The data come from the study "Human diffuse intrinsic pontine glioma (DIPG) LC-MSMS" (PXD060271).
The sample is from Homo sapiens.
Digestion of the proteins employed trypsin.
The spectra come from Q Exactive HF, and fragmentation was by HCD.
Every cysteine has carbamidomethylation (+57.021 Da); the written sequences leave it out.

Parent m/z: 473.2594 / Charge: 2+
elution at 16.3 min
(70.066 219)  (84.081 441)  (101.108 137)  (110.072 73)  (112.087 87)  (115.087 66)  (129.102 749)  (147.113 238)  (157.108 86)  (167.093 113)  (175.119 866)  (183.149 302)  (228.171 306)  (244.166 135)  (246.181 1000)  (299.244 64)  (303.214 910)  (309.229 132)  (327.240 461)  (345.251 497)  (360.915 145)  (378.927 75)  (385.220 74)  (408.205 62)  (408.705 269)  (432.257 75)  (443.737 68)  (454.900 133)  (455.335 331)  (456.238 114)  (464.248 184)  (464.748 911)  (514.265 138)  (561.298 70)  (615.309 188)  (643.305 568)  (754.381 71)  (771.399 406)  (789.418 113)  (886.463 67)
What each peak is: 175.12 y1 +R, 303.21 y2 +K, 432.26 y3 +E, 561.30 y4 +E, 789.42 y6 +VE, 385.22 b3 +RVE, 514.27 b4 +E, 643.31 b5 +E, 771.40 b6 +K, 157.11 y1-H2O, 615.31 a5, 464.75 parent-NH3 2+, 84.08 Imm-K-NH3, 101.11 Imm-K, 112.09 Imm-R-NH3
Best match: RVEEEKR (prob. 0.99)
Formula: C38H68N14O14 | Matched intensity: 46% | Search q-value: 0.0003 | Stretches of unproven order: V2-E3